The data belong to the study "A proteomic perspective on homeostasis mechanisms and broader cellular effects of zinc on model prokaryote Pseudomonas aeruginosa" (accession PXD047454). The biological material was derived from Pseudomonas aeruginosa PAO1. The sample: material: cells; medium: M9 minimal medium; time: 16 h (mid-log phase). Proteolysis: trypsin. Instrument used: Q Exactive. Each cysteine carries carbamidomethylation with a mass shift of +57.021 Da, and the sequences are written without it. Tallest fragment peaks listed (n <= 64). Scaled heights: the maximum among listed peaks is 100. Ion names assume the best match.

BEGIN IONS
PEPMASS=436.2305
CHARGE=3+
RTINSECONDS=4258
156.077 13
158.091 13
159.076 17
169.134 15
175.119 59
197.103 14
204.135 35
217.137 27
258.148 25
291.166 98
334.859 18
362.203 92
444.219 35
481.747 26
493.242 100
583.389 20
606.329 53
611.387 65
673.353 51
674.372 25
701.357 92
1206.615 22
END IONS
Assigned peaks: 204.135 -> y2, 291.166 -> y3, 362.203 -> y4, 493.242 -> y5, 606.329 -> y6, 444.219 -> b4, 701.357 -> b7, 197.103 -> b2-NH3, 159.076 -> SA internal
Suggested sequence: GRETVSALMASGK (confidence 99%)
Chemical formula: C53H95N17O19S
Precursor mass error: -1.1 ppm
Explained intensity: 59%
Bond coverage: 6 of 12
From protein: Probable glyceraldehyde-3-phosphate dehydrogenase (PA2323, Q9I1F5)
Protein positions: 243-255
Precursor neutral mass: 1305.670 Da